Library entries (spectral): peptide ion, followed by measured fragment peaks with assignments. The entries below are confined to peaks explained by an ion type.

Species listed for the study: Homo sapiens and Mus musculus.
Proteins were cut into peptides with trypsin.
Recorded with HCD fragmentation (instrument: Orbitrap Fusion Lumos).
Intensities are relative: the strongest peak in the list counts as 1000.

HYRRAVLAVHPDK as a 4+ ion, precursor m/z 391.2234
147.113 ... 158 <y1>
180.100 ... 157 <y3++>
185.092 ... 65 <int(PD-CO)>
213.087 ... 164 <int(PD)>
235.119 ... 40 <int(HP)>
244.130 ... 45 <y2-H2O>
245.114 ... 32 <y2-NH3>
248.630 ... 77 <y4++>
262.140 ... 315 <y2>
307.170 ... 28 <b4++>
341.183 ... 48 <y3-H2O>
342.167 ... 26 <y3-NH3>
342.689 ... 19 <b5++>
350.147 ... 18 <int(HPD)>
359.193 ... 493 <y3>
383.710 ... 57 <b6-NH3++>
386.968 ... 103 <precursor-NH3++++>
387.218 ... 45 <precursor-NH3++++ isotope>
401.901 ... 39 <b10+++>
440.252 ... 103 <b7-NH3++>
448.766 ... 166 <b7++>
472.594 ... 116 <b12+++>
475.770 ... 196 <b8-NH3++>
478.241 ... 48 <y4-H2O>
484.284 ... 1000 <b8++>
496.252 ... 30 <y4>
525.305 ... 59 <b9-NH3++>
533.818 ... 839 <b9++>
602.347 ... 270 <b10++>
766.411 ... 20 <b6-NH3>
879.495 ... 17 <b7-NH3>
950.532 ... 78 <b8-NH3>
967.558 ... 52 <b8>
1038.631 ... 25 <a9>
1049.599 ... 45 <b9-NH3>
1066.626 ... 35 <b9>
Confidence in the match: confident

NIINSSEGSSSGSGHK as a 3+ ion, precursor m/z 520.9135
147.113 ... 305 <y1>
200.139 ... 1000 <a2>
202.082 ... 69 <int(NS)>
228.135 ... 379 <b2>
457.702 ... 48 <y10-H2O++>
485.247 ... 98 <y5>
510.222 ... 84 <y11++>
553.739 ... 176 <y12++>
572.278 ... 82 <y6>
601.755 ... 75 <y13-H2O++>
610.760 ... 217 <y13++>
629.320 ... 142 <b6>
658.793 ... 88 <y14-NH3++>
659.307 ... 169 <y7>
667.302 ... 343 <y14++>
746.343 ... 68 <y8>
785.355 ... 56 <y9-H2O>
803.363 ... 372 <y9>
914.396 ... 57 <y10-H2O>
932.405 ... 195 <y10>
1019.436 ... 206 <y11>
1106.469 ... 239 <y12>
Confidence in the match: confident